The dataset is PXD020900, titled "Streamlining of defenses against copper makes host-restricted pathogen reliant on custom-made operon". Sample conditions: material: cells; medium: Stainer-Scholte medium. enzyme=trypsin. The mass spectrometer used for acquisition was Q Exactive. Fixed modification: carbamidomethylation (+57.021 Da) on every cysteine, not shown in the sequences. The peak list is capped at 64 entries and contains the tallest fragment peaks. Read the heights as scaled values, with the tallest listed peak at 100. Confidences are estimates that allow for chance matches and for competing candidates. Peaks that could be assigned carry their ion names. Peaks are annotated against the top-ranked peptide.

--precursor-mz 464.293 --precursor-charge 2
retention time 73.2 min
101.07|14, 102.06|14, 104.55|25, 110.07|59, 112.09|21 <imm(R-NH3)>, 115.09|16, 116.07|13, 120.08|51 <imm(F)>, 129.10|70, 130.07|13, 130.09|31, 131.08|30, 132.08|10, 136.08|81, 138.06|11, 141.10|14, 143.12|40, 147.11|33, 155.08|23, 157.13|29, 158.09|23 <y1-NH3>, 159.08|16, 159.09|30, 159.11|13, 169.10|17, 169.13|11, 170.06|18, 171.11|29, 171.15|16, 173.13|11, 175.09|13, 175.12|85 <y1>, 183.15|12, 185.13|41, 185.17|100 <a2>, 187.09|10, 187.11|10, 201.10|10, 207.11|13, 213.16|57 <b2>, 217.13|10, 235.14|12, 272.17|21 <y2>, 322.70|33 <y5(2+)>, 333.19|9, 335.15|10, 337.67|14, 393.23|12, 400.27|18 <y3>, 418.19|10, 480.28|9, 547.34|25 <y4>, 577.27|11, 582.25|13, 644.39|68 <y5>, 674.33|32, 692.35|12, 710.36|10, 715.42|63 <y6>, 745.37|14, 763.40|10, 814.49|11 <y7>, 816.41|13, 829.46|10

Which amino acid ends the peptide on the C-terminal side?
R = arginine.

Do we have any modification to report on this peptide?
No, there is none to report.

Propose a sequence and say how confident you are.
LVAPFKPR
Certainty: 99%
Other possibilities: -

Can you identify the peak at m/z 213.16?
The peak at m/z 213.16 is b2: the first 2 residues (LV), charge 1+.